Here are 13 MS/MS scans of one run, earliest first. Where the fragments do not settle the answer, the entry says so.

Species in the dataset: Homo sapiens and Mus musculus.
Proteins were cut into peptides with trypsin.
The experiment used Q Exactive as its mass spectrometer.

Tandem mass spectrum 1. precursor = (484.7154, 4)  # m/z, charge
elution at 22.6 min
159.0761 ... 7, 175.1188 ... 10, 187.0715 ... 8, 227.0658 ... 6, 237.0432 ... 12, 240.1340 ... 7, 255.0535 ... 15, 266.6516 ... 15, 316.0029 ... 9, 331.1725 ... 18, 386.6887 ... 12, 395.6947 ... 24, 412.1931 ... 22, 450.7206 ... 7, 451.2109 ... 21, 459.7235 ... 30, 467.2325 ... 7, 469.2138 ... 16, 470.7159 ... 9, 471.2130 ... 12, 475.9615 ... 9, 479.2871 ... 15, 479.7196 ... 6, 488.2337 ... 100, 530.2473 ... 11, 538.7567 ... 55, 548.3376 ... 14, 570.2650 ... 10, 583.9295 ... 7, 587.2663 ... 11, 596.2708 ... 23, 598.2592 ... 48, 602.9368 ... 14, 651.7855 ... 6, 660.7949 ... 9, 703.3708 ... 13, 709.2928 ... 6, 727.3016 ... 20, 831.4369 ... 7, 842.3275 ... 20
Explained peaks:
m/z 159.0761: a2
m/z 175.1188: y1
m/z 187.0715: b2
m/z 266.6516: y5 2+
m/z 331.1725: y6 2+
m/z 386.6887: y7-H2O 2+
m/z 395.6947: y7 2+
m/z 412.1931: b4-H2O
m/z 450.7206: y8-H2O 2+
m/z 451.2109: y8-NH3 2+
m/z 459.7235: y8 2+
m/z 469.2138: b5-H2O
m/z 479.7196: y9-NH3 2+
m/z 488.2337: y9 2+
m/z 530.2473: y10-NH3 2+
m/z 538.7567: y10 2+
m/z 583.9295: y16 3+
m/z 587.2663: y11-H2O 2+
m/z 596.2708: y11 2+
m/z 598.2592: b6-H2O
m/z 602.9368: y17 3+
m/z 651.7855: y12-H2O 2+
m/z 660.7949: y12 2+
m/z 727.3016: b7-H2O
m/z 842.3275: b8-H2O
Candidate peptides: {"EGSRGEEDTGQEEGGSRR": "99%"}
Mods: none; Organism: Homo sapiens

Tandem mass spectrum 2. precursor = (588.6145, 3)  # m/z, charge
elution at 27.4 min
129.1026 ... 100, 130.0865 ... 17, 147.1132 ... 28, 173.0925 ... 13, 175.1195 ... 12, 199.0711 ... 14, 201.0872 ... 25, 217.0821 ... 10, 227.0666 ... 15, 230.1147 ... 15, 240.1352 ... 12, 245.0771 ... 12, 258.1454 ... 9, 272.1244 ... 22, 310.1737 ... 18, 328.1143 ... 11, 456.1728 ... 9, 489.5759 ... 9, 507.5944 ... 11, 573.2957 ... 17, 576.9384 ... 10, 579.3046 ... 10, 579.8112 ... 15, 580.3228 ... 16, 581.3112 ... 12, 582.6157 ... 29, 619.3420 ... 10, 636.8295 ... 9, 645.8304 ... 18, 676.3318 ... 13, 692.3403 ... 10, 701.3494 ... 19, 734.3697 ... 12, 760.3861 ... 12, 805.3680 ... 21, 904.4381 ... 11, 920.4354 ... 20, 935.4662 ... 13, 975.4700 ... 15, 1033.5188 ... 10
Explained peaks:
m/z 129.1026: y1-H2O
m/z 130.0865: y1-NH3
m/z 147.1132: y1
m/z 217.0821: a2
m/z 227.0666: b2-H2O
m/z 230.1147: internal TQ
m/z 245.0771: b2
m/z 258.1454: y2-NH3
m/z 310.1737: y5 2+
m/z 328.1143: b3-H2O
m/z 456.1728: b4-H2O
m/z 581.3112: y10 2+
m/z 582.6157: parent-H2O 3+
m/z 619.3420: y5
m/z 636.8295: y11-H2O 2+
m/z 645.8304: y11 2+
m/z 701.3494: y12-NH3 2+
m/z 734.3697: y6
m/z 760.3861: y13 2+
m/z 920.4354: y8
m/z 1033.5188: y9
Candidate peptides: {"EDTQEKLGEDDKTQK": "99%"}
Mods: none; Organism: Homo sapiens

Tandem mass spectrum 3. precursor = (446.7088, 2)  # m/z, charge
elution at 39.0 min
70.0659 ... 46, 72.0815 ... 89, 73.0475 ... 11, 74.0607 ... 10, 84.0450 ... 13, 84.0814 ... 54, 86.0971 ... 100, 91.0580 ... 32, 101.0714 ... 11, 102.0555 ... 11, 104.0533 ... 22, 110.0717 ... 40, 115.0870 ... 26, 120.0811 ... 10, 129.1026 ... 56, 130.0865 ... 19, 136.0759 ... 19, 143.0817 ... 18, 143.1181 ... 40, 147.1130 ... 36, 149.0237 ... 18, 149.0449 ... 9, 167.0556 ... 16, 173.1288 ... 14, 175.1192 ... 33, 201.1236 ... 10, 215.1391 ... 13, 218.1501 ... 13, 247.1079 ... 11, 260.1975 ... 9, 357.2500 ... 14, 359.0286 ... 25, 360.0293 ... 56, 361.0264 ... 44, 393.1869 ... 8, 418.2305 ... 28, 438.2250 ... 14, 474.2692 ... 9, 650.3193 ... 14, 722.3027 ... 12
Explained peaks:
m/z 84.0450: immonium E-H2O
m/z 84.0814: immonium K-NH3
m/z 86.0971: immonium L/I
m/z 102.0555: immonium E
m/z 104.0533: immonium M
m/z 129.1026: y1-H2O
m/z 130.0865: y1-NH3
m/z 143.1181: a2
m/z 147.1130: y1
m/z 722.3027: y6
Candidate peptides: {"GLMEEGEK": "90%"}
Mods: none

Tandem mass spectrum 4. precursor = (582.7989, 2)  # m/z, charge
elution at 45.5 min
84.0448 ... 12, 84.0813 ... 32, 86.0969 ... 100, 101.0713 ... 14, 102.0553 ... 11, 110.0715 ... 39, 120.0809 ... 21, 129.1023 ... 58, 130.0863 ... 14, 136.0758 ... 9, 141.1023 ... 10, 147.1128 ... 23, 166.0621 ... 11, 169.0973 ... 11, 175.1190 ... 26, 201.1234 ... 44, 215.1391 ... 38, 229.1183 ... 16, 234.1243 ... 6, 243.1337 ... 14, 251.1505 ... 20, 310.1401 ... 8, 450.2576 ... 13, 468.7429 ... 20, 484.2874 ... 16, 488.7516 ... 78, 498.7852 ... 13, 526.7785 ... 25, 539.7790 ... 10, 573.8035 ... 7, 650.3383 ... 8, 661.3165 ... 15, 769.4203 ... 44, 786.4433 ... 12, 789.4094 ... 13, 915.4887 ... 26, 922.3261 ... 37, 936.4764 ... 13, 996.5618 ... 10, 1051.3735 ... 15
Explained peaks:
m/z 84.0448: immonium E-H2O
m/z 84.0813: immonium K-NH3
m/z 86.0969: immonium L/I
m/z 101.0713: immonium Q
m/z 102.0553: immonium E
m/z 120.0809: immonium F
m/z 129.1023: y1-H2O
m/z 130.0863: y1-NH3
m/z 147.1128: y1
m/z 201.1234: a2
m/z 229.1183: b2
m/z 468.7429: y7 2+
m/z 661.3165: y5
m/z 789.4094: y6
m/z 936.4764: y7
Candidate peptides: {"DIFKEEQQK": "99%"}
Mods: none; Organism: Homo sapiens

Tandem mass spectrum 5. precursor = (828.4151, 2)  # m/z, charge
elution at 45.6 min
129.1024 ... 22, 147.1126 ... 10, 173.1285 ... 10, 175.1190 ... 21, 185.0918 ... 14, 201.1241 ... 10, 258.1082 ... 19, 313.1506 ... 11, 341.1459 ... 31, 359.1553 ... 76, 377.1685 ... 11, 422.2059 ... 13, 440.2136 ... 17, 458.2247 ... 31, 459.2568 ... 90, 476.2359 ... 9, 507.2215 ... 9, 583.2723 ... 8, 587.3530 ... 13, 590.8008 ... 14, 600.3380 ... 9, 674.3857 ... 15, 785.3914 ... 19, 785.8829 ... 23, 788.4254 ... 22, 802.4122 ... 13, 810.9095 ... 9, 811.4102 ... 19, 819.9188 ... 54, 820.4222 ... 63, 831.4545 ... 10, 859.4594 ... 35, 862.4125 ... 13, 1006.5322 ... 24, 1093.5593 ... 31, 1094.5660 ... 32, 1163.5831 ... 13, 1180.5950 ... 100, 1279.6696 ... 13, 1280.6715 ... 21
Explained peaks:
m/z 129.1024: y1-H2O
m/z 147.1126: y1
m/z 201.1241: y2-NH3
m/z 258.1082: b3-H2O
m/z 313.1506: internal PGSA
m/z 359.1553: b4-H2O
m/z 377.1685: b4
m/z 458.2247: b5-H2O
m/z 459.2568: y5
m/z 476.2359: b5
m/z 587.3530: y6
m/z 590.8008: y12 2+
m/z 674.3857: y7
m/z 788.4254: y8
m/z 859.4594: y9
m/z 1006.5322: y10
m/z 1093.5593: y11
m/z 1094.5660: y11 isotope
m/z 1163.5831: y12-NH3
m/z 1180.5950: y12
m/z 1279.6696: y13
Candidate peptides: {"SSTTVSSFANSKPGSAK": "99%"}
Mods: none; Organism: Homo sapiens

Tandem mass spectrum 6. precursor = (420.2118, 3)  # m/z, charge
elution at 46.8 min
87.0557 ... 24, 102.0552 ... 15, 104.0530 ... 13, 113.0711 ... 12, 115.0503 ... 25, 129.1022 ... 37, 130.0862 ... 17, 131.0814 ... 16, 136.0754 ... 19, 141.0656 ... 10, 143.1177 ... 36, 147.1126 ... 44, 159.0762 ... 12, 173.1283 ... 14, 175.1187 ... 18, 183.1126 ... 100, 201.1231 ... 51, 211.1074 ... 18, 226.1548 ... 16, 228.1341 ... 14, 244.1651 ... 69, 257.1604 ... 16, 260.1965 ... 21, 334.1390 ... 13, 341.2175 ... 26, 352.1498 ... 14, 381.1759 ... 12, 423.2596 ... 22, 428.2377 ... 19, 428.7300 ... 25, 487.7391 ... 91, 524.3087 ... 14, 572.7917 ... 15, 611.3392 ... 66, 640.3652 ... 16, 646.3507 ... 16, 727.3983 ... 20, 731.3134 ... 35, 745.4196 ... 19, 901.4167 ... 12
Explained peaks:
m/z 87.0557: a2
m/z 104.0530: immonium M
m/z 115.0503: b2
m/z 129.1022: y1-H2O
m/z 130.0862: y1-NH3
m/z 147.1126: y1
m/z 226.1548: y2-H2O
m/z 228.1341: internal GGI
m/z 244.1651: y2
m/z 487.7391: y9 2+
m/z 572.7917: y11 2+
Candidate peptides: {"GGGIGDRDGVMPK": "90%"}
Mods: none

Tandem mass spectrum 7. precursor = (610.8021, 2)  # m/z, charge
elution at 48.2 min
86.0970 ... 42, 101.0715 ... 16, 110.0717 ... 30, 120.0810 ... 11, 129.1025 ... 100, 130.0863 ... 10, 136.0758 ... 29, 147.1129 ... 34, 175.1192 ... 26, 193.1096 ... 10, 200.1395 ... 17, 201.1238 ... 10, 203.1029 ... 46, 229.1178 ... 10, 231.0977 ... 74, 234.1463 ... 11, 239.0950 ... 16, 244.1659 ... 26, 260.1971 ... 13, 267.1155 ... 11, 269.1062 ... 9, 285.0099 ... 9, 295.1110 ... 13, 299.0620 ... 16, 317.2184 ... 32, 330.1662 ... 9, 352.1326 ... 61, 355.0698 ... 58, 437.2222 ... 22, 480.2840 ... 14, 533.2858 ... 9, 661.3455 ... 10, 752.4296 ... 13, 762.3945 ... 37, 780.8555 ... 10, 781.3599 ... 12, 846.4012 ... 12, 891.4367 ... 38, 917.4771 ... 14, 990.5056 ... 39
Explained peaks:
m/z 101.0715: immonium Q
m/z 175.1192: y1
m/z 203.1029: a2
m/z 231.0977: b2
m/z 330.1662: b3
m/z 533.2858: y4
m/z 661.3455: y5
m/z 762.3945: y6
m/z 891.4367: y7
m/z 990.5056: y8
Candidate peptides: {"TEVETQQVMR": "99%"}
Mods: none

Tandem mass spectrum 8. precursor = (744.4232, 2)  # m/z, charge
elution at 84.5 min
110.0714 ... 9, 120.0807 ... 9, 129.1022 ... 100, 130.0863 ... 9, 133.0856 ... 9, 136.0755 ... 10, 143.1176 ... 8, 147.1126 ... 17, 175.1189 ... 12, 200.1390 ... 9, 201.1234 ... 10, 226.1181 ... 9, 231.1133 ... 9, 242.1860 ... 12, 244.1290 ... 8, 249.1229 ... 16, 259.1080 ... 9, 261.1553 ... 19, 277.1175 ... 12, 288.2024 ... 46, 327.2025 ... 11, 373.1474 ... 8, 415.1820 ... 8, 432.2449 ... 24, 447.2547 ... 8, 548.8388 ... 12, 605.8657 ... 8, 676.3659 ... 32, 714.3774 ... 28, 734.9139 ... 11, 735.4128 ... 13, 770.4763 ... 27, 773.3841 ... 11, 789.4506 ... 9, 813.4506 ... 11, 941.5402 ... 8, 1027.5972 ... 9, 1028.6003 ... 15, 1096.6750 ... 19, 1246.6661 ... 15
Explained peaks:
m/z 120.0807: immonium F
m/z 129.1022: y1-H2O
m/z 130.0863: y1-NH3
m/z 147.1126: y1
m/z 242.1860: b2
m/z 432.2449: y4
m/z 676.3659: y6
m/z 789.4506: y7
m/z 1246.6661: y11
Candidate peptides: {"LKSQEIIPFPSTK": "90%", "EFNPTKPLLSVNK isolated at M+1": "5%"}
Mods: none; Organism: Homo sapiens
Another precursor seems to contribute: VEGEMKVPDVDIR/2 at m/z 743.88, with y1 175.1189, y2 288.2024, b4 415.1820, y6 714.3774, b7 773.3841, y7 813.4506, y8 941.5402

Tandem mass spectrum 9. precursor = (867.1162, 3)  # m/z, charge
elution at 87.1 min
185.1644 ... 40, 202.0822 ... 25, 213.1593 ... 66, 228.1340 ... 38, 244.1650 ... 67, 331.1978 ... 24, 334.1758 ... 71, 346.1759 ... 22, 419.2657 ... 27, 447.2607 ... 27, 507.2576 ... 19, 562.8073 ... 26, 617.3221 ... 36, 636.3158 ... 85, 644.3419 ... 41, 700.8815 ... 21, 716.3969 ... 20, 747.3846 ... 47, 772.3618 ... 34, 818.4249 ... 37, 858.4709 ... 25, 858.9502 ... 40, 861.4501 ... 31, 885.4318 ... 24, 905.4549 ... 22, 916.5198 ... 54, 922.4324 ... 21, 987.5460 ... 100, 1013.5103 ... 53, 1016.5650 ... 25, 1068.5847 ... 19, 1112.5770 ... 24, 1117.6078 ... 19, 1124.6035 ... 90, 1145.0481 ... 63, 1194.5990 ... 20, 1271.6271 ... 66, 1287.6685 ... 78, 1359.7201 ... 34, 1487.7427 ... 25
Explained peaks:
m/z 507.2576: b9 2+
m/z 772.3618: b7
m/z 861.4501: parent-NH3 3+
m/z 1013.5103: b9
m/z 1016.5650: y8
m/z 1112.5770: b10
m/z 1359.7201: y11
Candidate peptides: {"KPASEMQLQVQSQQEELEQLKK": "60%"}

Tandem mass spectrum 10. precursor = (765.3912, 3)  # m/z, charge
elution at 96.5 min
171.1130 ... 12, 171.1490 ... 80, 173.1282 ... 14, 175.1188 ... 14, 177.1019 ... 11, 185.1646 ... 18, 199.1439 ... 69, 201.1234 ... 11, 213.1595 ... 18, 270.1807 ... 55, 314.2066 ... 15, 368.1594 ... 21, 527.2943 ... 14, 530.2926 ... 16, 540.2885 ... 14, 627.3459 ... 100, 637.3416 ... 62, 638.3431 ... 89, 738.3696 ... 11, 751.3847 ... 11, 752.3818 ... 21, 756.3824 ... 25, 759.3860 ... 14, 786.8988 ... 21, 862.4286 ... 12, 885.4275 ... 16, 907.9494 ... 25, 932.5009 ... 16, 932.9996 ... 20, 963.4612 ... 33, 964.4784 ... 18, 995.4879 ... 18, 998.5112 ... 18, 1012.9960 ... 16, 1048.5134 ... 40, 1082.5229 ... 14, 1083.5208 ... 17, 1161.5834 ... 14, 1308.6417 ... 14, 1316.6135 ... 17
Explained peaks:
m/z 171.1130: internal VA
m/z 171.1490: a2
m/z 199.1439: b2
m/z 270.1807: b3
m/z 530.2926: y5
m/z 627.3459: y6
m/z 738.3696: y7-H2O
m/z 756.3824: y7
m/z 759.3860: parent-H2O 3+
m/z 862.4286: y15 2+
m/z 885.4275: y8
m/z 963.4612: y17 2+
m/z 998.5112: y9
m/z 1012.9960: y18 2+
m/z 1048.5134: y19 2+
m/z 1161.5834: y10
m/z 1308.6417: y11
Candidate peptides: {"VVAVSDGETKFYLEEPPGTQK": "50%", "VVAVSDGETKFYIEEPPGTQK": "50%"}

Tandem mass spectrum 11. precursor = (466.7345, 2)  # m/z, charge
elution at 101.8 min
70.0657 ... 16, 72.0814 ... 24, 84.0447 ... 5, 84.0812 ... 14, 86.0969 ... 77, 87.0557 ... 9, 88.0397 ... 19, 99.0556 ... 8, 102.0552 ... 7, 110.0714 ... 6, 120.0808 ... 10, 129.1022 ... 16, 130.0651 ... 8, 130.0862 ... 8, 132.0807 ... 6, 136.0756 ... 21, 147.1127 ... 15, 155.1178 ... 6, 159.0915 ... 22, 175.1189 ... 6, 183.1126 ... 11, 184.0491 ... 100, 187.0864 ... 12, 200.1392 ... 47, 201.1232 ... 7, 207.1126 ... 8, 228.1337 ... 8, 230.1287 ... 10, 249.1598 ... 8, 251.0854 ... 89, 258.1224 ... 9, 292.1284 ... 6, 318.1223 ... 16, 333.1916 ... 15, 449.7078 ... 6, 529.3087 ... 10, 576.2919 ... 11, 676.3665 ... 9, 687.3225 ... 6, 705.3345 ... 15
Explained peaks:
m/z 84.0447: immonium E-H2O
m/z 84.0812: immonium K-NH3
m/z 86.0969: immonium L/I
m/z 87.0557: a1
m/z 102.0552: immonium E
m/z 129.1022: y1-H2O
m/z 130.0862: y1-NH3
m/z 147.1127: y1
m/z 159.0915: immonium W
m/z 200.1392: a2
m/z 228.1337: b2
m/z 333.1916: y2
m/z 576.2919: y4
m/z 687.3225: y5-H2O
m/z 705.3345: y5
Candidate peptides: {"NLEGWWK": "98%"}
Mods: none

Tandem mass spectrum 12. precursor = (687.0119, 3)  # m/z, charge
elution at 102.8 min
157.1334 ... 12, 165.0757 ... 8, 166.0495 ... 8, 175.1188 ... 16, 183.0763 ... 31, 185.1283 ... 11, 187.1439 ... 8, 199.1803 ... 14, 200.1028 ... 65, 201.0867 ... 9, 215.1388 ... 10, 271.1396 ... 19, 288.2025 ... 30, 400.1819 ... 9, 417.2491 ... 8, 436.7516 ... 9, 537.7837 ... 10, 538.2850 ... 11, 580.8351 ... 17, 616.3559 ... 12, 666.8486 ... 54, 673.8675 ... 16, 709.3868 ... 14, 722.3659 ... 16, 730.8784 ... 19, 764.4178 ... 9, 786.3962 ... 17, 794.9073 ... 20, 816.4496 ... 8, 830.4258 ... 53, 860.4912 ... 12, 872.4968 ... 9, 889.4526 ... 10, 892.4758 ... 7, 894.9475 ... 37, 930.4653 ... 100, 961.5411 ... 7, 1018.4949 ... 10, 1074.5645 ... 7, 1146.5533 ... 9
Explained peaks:
m/z 157.1334: internal AL-CO
m/z 175.1188: y1
m/z 183.0763: b2-NH3
m/z 185.1283: internal AL
m/z 200.1028: b2
m/z 201.0867: internal AE
m/z 271.1396: b3
m/z 288.2025: y2
m/z 400.1819: b4
m/z 417.2491: y3
m/z 436.7516: y7 2+
m/z 666.8486: y11 2+
m/z 722.3659: y12-NH3 2+
m/z 730.8784: y12 2+
m/z 786.3962: y13-NH3 2+
m/z 794.9073: y13 2+
m/z 830.4258: y14 2+
m/z 872.4968: y7
m/z 894.9475: y15 2+
m/z 930.4653: y16 2+
Candidate peptides: {"AQAEAQQPTFDALRDELR": "99%"}
Mods: none; Organism: Homo sapiens

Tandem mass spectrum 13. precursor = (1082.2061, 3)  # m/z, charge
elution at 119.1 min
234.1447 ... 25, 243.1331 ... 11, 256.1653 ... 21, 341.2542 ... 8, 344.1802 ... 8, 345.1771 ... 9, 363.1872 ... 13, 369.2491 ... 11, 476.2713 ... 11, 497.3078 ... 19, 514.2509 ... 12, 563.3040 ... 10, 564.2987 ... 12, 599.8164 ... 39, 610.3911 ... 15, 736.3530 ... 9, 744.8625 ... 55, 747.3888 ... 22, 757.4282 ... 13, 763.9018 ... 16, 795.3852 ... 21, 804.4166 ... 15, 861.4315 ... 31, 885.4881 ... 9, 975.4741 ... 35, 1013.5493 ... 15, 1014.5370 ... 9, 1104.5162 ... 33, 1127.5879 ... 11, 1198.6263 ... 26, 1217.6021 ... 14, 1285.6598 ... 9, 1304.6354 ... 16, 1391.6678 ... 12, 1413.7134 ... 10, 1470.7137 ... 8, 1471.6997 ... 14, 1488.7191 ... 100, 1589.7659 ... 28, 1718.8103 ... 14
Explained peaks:
m/z 234.1447: y2
m/z 243.1331: internal LE
m/z 256.1653: b3
m/z 341.2542: a4
m/z 344.1802: internal LET
m/z 345.1771: y3-H2O
m/z 363.1872: y3
m/z 369.2491: b4
m/z 476.2713: y4
m/z 497.3078: b5
m/z 514.2509: internal PSSLE
m/z 563.3040: y5
m/z 610.3911: b6
m/z 736.3530: y15-NH3 2+
m/z 744.8625: y15 2+
m/z 747.3888: y7
m/z 757.4282: b7
m/z 795.3852: y16 2+
m/z 804.4166: y8
m/z 861.4315: y9
m/z 885.4881: b8
m/z 975.4741: y10
m/z 1013.5493: b9
m/z 1104.5162: y11
m/z 1127.5879: b10
m/z 1198.6263: b11
m/z 1217.6021: y12
m/z 1285.6598: b12
m/z 1304.6354: y13
m/z 1391.6678: y14
m/z 1413.7134: b13
m/z 1470.7137: y15-H2O
m/z 1471.6997: y15-NH3
m/z 1488.7191: y15
m/z 1589.7659: y16
m/z 1718.8103: y17
Candidate peptides: {"LAALQLM(ox)QQNASQLETPSSLENGGPSSLESK": "99%"}
Mods: oxidation on M7; Organism: Homo sapiens